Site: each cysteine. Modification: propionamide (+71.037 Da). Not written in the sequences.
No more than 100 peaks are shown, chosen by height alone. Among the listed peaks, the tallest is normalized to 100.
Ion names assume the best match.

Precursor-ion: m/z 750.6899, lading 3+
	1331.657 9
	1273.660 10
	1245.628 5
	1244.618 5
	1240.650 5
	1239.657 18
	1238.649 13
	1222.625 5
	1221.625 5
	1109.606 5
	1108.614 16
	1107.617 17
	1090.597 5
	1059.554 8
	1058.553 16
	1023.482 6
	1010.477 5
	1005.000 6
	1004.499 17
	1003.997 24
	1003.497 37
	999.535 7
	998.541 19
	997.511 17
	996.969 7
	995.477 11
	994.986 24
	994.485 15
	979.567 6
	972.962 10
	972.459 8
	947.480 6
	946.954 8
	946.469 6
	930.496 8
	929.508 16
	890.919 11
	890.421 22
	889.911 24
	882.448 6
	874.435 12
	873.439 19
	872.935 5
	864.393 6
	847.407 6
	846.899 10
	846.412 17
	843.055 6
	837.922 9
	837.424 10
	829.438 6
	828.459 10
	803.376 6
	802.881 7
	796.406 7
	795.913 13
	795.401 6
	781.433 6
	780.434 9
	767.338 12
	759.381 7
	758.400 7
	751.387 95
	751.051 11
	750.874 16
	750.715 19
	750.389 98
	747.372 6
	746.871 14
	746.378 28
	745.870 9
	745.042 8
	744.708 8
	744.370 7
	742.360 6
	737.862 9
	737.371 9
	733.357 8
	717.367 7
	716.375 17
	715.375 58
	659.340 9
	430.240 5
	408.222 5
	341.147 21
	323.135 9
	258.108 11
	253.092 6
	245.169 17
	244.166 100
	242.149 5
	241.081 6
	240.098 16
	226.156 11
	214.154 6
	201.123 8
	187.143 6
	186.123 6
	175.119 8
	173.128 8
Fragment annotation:
mz,ion
175.12,y1
715.38,y6
828.46,y7
929.51,y8
1058.55,y9
1244.62,y10
1331.66,y11
802.88,y14++
889.91,y16++
996.97,y18++
258.11,b2
240.10,b2-H2O
241.08,b2-NH3
341.15,b3-H2O
716.38,y6 M+1
803.38,y14++ M+1
890.42,y16++ M+1
890.92,y16++ M+2
1059.55,y9 M+1
1245.63,y10 M+1
Best hit: EQTLSSSGESWETLPGKEER
Est. probability: 0.99
Modified residues: none | Monoisotopic mass: 2249.0448 Da | Error: +1.4 ppm | Explained intensity: 21% | Bonds covered: 10 of 19 | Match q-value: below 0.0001 | Organism: Homo sapiens | Neutral mass: 2249.048 Da

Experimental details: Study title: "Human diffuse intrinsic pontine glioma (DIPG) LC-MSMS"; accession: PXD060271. Species: Homo sapiens. Protein digestion was performed with trypsin. Data were collected with HCD fragmentation on Q Exactive HF.